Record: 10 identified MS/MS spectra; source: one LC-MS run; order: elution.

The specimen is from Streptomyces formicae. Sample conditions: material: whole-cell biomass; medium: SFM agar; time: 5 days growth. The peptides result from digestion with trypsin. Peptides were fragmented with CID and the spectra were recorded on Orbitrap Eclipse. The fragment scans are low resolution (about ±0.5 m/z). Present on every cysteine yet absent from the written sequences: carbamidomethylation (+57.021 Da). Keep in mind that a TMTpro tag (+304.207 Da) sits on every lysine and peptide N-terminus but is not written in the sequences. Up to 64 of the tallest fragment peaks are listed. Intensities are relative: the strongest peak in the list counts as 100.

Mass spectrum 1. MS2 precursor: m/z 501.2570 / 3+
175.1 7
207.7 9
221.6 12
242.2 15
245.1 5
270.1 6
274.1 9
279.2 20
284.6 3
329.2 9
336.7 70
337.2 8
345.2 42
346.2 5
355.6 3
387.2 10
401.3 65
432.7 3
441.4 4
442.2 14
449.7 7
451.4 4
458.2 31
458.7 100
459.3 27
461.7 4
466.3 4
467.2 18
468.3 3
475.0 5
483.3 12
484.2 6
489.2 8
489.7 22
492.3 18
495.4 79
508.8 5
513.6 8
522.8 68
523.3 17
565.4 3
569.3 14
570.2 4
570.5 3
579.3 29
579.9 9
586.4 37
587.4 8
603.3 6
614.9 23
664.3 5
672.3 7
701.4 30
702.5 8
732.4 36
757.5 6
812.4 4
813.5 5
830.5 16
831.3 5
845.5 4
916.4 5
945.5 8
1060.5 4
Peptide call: HDDEDQLAVR
Reliability: 99%
Mods: only the fixed ones
Formula: C56[13C]7H101N17[15N]2O23
Fragment assignments:
y1 +R 175.1
y2 +V 274.1
y3 +A 345.2
y4 +L 458.2
y5 +Q 586.4
y6 +D 701.4
y7 +E 830.5
y8 +D 945.5
y9 +D 1060.5
b1 +H 442.2
b1²⁺ 221.6
b2²⁺ +D 279.2
b3 +D 672.3
b3²⁺ 336.7
b4²⁺ +E 401.3
b5 +D 916.4
b5²⁺ 458.7
b6²⁺ +Q 522.8
b7²⁺ +L 579.3
b8²⁺ +A 614.9
b9²⁺ +V 664.3
y4-NH3 441.4
y5-NH3 569.3
precursor-H2O³⁺ 495.4
y5-NH3 13C 570.2
y5 13C 587.4
y6 13C 702.5
y7 13C 831.3

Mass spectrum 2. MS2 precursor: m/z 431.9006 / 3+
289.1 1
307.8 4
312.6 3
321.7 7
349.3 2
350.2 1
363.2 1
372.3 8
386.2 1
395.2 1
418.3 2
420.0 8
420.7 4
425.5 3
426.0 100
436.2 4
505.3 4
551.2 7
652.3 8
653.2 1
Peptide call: ISHTDFGGR
Reliability: 99%
Mods: only the fixed ones
Formula: C50[13C]7H89N15[15N]2O17
Fragment assignments:
y4 436.2
y5 +D 551.2
y6 +T 652.3
b1 +I 418.3
b2 +S 505.3
b3²⁺ +H 321.7
b4²⁺ +T 372.3
b5-H2O²⁺ 420.7
precursor-H2O³⁺ 426.0
y6 13C 653.2

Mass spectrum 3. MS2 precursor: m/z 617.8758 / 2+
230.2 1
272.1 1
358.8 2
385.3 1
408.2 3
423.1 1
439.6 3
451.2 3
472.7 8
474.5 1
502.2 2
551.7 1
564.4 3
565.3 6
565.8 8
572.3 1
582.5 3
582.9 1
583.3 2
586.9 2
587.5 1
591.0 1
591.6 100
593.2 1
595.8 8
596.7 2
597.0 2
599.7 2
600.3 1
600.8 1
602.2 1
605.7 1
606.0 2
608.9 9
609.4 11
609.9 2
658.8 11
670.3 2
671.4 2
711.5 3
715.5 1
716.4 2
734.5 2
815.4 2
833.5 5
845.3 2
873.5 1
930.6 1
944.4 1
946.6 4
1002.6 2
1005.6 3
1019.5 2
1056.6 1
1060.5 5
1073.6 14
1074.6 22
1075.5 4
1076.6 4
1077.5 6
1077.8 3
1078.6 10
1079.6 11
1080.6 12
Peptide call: GGTLTVLNR
Reliability: 90%
Mods: only the fixed ones
Formula: C47[13C]7H96N14[15N]2O16
Fragment assignments:
b5 734.5
b6 +V 833.5
b7 +L 946.6
b8 +N 1060.5
b5-H2O 716.4
b6-H2O 815.4
precursor-H2O²⁺ 608.9

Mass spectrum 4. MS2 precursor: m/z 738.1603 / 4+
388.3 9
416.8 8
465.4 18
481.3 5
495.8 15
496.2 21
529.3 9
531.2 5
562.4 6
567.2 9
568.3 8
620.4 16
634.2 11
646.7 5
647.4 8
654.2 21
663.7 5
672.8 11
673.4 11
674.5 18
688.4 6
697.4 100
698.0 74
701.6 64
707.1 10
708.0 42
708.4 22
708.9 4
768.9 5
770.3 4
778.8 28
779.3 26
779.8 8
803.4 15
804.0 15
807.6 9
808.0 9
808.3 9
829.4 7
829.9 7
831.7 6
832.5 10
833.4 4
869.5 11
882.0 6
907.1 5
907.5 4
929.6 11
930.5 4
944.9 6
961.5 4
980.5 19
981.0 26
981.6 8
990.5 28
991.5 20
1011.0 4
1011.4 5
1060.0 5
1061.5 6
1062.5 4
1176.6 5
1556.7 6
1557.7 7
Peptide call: VTDLVEKPDPADAPSNYAIIGR
Reliability: 90%
Mods: only the fixed ones
Formula: C119[13C]14H215N29[15N]4O41
Fragment assignments:
y5 529.3
y9 990.5
y9²⁺ 495.8
y10 +A 1061.5
y10²⁺ 531.2
y11 +D 1176.6
y13²⁺ +PA 672.8
y15 +PD 1556.7
y15²⁺ 778.8
y17³⁺ +EK 707.1
b3 +VTD 620.4
b5 +LV 832.5
b6 +E 961.5
b7²⁺ +K 697.4
b9²⁺ +PD 803.4
b12²⁺ +PAD 944.9
b13²⁺ +A 981.0
y6-H2O 674.5
b5 13C 833.4
y9 13C 991.5
y10 13C 1062.5
y15 13C 1557.7

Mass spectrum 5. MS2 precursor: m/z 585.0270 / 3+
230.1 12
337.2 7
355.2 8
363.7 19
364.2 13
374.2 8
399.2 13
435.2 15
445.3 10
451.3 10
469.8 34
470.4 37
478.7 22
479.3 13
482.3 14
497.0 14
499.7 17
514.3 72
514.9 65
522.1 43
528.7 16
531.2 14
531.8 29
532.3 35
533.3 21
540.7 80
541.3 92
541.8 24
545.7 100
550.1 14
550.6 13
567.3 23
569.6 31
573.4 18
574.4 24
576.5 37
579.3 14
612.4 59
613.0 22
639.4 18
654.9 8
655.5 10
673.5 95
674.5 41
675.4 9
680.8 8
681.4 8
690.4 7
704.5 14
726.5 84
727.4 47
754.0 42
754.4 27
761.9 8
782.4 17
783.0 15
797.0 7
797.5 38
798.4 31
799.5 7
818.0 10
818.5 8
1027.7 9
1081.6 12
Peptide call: VVAVPSVAPIAAAAGR
Reliability: 90%
Mods: only the fixed ones
Formula: C73[13C]7H138N20[15N]2O21
Fragment assignments:
y4 374.2
y5 +A 445.3
y8 +PIA 726.5
y8²⁺ 363.7
y9 +A 797.5
y9²⁺ 399.2
y12²⁺ +PSV 541.3
b3 +VVA 574.4
b4 +V 673.5
b4²⁺ 337.2
b8 1027.7
b8²⁺ 514.3
b11²⁺ +PIA 654.9
b12²⁺ +A 690.4
b14²⁺ +AA 761.9
precursor-H2O³⁺ 579.3
b4 13C 674.5
y8 13C 727.4

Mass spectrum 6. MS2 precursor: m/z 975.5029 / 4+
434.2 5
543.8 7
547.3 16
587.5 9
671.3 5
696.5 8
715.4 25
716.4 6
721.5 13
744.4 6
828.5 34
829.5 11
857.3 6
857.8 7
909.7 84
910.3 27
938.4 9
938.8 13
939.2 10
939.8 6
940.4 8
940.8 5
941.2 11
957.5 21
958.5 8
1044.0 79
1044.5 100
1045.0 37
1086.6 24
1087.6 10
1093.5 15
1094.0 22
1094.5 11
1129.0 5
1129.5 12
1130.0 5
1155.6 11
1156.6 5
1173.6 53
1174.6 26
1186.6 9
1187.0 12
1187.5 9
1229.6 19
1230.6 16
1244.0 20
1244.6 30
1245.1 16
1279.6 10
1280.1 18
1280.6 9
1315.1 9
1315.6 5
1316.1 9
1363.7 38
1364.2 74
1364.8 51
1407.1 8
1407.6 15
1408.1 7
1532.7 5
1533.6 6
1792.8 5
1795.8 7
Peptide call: ELPAIEESPAADDAVPTEGTVVHHEAPTGPAALFR
Reliability: 99%
Mods: only the fixed ones
Formula: C166[13C]7H269N43[15N]2O57
Fragment assignments:
y11 1129.5
y20²⁺ 1044.5
y20³⁺ 696.5
y21²⁺ +V 1094.0
y22²⁺ +A 1129.0
y23²⁺ +D 1187.0
y24²⁺ +D 1244.6
y25²⁺ +A 1280.1
y26²⁺ +A 1315.1
y27²⁺ +P 1364.2
y27³⁺ 909.7
y28²⁺ +S 1407.6
y28³⁺ 938.8
b1 +E 434.2
b2 +L 547.3
b4 +PA 715.4
b5 +I 828.5
b6 +E 957.5
b7 +E 1086.6
b7²⁺ 543.8
b8 +S 1173.6
b10²⁺ +PA 671.3
y17³⁺ or b8²⁺ 587.5
b8-H2O or b32³⁺ 1155.6
b4 13C 716.4
b5 13C 829.5
b6 13C 958.5
b7 13C 1087.6
b8 13C 1174.6

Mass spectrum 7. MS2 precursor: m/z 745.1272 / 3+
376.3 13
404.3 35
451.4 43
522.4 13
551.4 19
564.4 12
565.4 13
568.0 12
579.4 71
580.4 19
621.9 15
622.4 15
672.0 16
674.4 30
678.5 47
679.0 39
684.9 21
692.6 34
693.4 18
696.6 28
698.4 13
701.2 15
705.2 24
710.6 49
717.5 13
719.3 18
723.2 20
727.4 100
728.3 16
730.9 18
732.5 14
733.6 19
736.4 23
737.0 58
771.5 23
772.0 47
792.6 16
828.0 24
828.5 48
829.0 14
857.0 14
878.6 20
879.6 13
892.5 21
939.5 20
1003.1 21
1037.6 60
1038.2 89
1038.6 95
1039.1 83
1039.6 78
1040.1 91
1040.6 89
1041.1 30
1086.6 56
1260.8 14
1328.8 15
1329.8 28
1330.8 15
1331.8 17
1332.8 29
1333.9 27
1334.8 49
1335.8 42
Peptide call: TTLRPQQIIWLGAK
Reliability: 90%
Mods: only the fixed ones
Formula: C91[13C]14H175N23[15N]4O25
Fragment assignments:
y1 +K 451.4
y2 +A 522.4
y3 +G 579.4
y4 +L 692.6
y5 +W 878.6
b7²⁺ 565.4
b8²⁺ +I 621.9
b9²⁺ +I 678.5
b10²⁺ +W 771.5
b11²⁺ +L 828.0
b12²⁺ +G 857.0
b13²⁺ +A 892.5
y4-H2O 674.4
y3 13C 580.4
y4 13C 693.4
y5 13C 879.6

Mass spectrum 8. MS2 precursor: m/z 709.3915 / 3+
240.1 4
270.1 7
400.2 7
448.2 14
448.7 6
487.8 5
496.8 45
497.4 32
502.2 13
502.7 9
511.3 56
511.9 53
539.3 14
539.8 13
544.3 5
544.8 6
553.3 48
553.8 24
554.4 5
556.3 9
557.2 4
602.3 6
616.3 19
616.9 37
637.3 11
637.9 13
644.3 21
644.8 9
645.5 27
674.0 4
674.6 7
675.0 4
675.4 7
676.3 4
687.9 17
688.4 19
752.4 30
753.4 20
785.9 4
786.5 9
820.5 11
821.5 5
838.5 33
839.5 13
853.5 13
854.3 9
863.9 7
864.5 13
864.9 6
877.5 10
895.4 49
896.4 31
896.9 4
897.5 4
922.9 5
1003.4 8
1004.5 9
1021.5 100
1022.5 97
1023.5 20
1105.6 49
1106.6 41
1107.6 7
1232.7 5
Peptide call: IAEGYGPLPATPVGVHPF
Reliability: 90%
Mods: only the fixed ones
Formula: C95[13C]7H153N21[15N]2O26
Fragment assignments:
y3 +HPF 400.2
y5 +GV 556.3
y7 +PV 752.4
y8 +T 853.5
y10 +PA 1021.5
y10²⁺ 511.3
y12²⁺ +PL 616.3
y13²⁺ +G 644.8
b4 675.4
b5 +Y 838.5
b6 +G 895.4
b7²⁺ +P 496.8
b8 +L 1105.6
b8²⁺ 553.3
b11²⁺ +PAT 687.9
b13²⁺ +PV 785.9
b15²⁺ +GV 864.5
y5-NH3 539.3
y10-H2O²⁺ 502.2
b5-H2O 820.5
b6-H2O 877.5
b10²⁺ or y6-H2O 637.3
b4 13C 676.3
b5-H2O 13C 821.5
b5 13C 839.5
y8 13C 854.3
b6 13C 896.4
b8 13C 1106.6

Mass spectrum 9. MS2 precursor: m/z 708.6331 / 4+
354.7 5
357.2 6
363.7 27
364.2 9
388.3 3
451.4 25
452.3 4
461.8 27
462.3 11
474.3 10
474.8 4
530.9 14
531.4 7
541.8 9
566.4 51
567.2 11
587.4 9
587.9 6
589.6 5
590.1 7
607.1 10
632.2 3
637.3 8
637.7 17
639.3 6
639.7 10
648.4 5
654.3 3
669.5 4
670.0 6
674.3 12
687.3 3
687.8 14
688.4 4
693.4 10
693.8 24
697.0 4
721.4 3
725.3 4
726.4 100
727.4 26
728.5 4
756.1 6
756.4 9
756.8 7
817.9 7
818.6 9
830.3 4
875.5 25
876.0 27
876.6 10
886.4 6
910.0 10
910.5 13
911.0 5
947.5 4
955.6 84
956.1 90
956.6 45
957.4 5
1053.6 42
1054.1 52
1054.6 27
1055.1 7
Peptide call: GVMELLLINHPLDCPVCDK
Reliability: 99%
Mods: only the fixed ones
Formula: C112[13C]14H209N27[15N]4O35S3
Fragment assignments:
y1 +K 451.4
y2 +D 566.4
y3 +C 726.4
y3²⁺ 363.7
y5²⁺ +PV 461.8
y6²⁺ +C 541.8
b4 721.4
b6 +LL 947.5
b13²⁺ 875.5
b14²⁺ +C 955.6
b16²⁺ +PV 1053.6
y1 13C 452.3
y2 13C 567.2
y3 13C 727.4

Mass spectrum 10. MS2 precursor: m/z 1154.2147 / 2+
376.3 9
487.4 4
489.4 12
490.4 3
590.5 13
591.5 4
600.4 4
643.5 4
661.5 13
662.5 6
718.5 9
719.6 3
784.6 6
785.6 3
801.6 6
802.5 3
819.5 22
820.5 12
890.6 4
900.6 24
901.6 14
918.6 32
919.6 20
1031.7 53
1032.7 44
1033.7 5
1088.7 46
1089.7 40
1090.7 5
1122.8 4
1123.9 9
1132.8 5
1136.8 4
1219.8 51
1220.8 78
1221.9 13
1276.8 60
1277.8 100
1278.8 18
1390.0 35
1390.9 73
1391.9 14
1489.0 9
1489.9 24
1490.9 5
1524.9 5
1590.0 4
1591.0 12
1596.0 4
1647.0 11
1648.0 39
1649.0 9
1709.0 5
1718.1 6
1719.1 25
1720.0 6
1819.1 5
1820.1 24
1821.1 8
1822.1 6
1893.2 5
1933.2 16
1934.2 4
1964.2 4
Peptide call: ALTAGTVLGPPQIALLAAIGR
Reliability: 90%
Mods: only the fixed ones
Formula: C99[13C]7H184N26[15N]2O28
Fragment assignments:
y5 487.4
y6 +L 600.4
y8 +AL 784.6
y11 +PQI 1122.8
y12 +P 1219.8
y13 +G 1276.8
y14 +L 1390.0
y15 +V 1489.0
y16 +T 1590.0
y17 +G 1647.0
y18 +A 1718.1
y19 +T 1819.1
b1 +A 376.3
b2 +L 489.4
b3 +T 590.5
b4 +A 661.5
b5 +G 718.5
b6 +T 819.5
b7 +V 918.6
b8 +L 1031.7
b9 +G 1088.7
b4-H2O 643.5
b6-H2O 801.6
b7-H2O 900.6
a7 890.6
b2 13C 490.4
b3 13C 591.5
b4 13C 662.5
b5 13C 719.6
y8 13C 785.6
b6 13C 820.5
b7-H2O 13C 901.6
b7 13C 919.6
b8 13C 1032.7
b9 13C 1089.7